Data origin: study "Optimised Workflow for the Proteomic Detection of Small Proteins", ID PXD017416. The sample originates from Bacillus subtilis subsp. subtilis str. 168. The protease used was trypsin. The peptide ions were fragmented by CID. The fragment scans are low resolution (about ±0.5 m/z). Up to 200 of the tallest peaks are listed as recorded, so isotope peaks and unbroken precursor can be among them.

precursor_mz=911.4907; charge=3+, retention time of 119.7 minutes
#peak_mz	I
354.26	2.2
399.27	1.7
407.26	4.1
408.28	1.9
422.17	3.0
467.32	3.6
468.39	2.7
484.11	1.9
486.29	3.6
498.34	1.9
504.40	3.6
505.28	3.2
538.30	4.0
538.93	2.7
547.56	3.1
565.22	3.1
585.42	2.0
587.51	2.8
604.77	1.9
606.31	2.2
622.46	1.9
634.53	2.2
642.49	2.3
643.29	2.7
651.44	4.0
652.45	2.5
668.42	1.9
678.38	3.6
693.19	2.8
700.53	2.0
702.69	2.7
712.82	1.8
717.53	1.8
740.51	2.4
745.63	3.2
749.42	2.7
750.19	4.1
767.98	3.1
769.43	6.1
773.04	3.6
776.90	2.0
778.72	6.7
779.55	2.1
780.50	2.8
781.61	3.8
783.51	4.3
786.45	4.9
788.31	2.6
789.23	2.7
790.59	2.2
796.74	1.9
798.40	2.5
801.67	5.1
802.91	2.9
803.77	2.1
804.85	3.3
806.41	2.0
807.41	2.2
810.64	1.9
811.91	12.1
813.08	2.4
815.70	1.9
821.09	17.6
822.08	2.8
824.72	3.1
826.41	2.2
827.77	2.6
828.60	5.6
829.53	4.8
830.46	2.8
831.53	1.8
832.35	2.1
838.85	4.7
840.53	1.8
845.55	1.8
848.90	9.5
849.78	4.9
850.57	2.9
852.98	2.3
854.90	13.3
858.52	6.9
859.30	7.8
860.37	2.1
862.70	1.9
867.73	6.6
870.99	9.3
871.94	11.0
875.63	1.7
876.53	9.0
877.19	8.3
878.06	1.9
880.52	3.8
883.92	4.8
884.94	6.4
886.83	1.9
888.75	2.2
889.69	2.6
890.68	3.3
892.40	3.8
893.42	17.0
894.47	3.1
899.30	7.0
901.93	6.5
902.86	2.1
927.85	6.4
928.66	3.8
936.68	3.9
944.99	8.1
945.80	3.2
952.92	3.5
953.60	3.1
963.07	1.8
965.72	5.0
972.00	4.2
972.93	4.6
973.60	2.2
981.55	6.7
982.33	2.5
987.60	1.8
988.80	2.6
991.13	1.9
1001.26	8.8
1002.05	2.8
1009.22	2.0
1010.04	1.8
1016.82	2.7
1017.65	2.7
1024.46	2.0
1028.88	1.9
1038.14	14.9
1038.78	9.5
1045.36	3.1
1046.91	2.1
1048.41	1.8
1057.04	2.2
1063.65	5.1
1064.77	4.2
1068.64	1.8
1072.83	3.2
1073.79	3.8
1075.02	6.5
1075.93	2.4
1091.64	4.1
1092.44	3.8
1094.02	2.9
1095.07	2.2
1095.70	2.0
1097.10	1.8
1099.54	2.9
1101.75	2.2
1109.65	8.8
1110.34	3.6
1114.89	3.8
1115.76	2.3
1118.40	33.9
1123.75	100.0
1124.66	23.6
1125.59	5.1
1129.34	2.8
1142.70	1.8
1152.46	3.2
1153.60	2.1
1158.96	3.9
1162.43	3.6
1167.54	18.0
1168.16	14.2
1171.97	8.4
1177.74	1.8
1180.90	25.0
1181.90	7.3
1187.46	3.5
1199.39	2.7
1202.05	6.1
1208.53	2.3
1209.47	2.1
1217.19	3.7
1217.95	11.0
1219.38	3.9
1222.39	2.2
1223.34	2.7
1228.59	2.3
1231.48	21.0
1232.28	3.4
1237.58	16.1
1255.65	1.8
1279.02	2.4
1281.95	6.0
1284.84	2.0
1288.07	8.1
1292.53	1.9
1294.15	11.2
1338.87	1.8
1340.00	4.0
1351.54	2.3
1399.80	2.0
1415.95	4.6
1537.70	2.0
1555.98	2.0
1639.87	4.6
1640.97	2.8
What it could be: {"GIEVVC(+57.02)GEHPVSLFDQHQITILIK": "99%"}
Mods: carbamidomethylation on C6
Elemental formula: C123H198N32O36S
Intensity explained: 29%
Organism: Bacillus subtilis
Observed mass: 2731.450 Da
Fragment matches: y(4) (486.29), y(7) (828.60), y(15)^2 (876.53), y(16)^2 (944.99), y(18)^2 (1038.14), y(19)^2 (1118.40), y(20)^2 (1167.54), y(22)^3 (854.90), b(9) (981.55), b(15) (1639.87), b(20)^2 (1123.75), b(21)^2 (1180.90), b(22)^2 (1237.58), b(23)^2 (1294.15), y(22)-H2O^3 (848.90), b(21)-H2O^2 or b(21)-NH3^2 (1171.97), b(15) M+1 (1640.97)